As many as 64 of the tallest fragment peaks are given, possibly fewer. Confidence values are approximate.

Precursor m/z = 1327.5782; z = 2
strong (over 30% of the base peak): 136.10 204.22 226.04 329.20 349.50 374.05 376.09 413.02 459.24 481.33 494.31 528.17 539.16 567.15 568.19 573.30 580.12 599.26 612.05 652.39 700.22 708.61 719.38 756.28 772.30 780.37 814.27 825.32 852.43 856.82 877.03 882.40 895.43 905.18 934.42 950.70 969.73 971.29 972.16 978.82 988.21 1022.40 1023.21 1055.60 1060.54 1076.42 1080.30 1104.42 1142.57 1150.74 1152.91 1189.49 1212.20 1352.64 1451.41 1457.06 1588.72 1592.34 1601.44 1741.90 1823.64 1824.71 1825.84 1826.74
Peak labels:
580.12,y5+
971.29,y8+ +NNY
1189.49,y10+ +AF
1352.64,y11+ +Y
1451.41,y12+ +V
1823.64,y15+ +PQF
136.10,Imm-Y
1824.71,y15+ 13C
Possible identities: {"GLDGEEETPQFVYAFNNYC[Carbamidomethyl]GTSR": "high, 90%"}
Modifications: carbamidomethylation on C19
Calculated mass: 2653.1391 Da
Precursor error: +1.0 ppm
Intensity explained: 12%
Backbone bonds with an ion: 6 of 22
Protein match: Dynamin N-terminal domain-containing protein (Tery_4018, Q10XI8)
Protein's organism: Trichodesmium erythraeum
Order not shown by the fragments: G1-T8, P9-F11, A14-F15, N16-Y18, C19-R23

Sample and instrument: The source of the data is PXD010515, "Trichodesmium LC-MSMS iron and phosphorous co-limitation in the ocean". Origin (species): Trichodesmium erythraeum IMS101. Experimental condition: strain: IMS101. Cleaved with trypsin. Instrument | Orbitrap Fusion. Fragment m/z values are accurate only to about 0.5.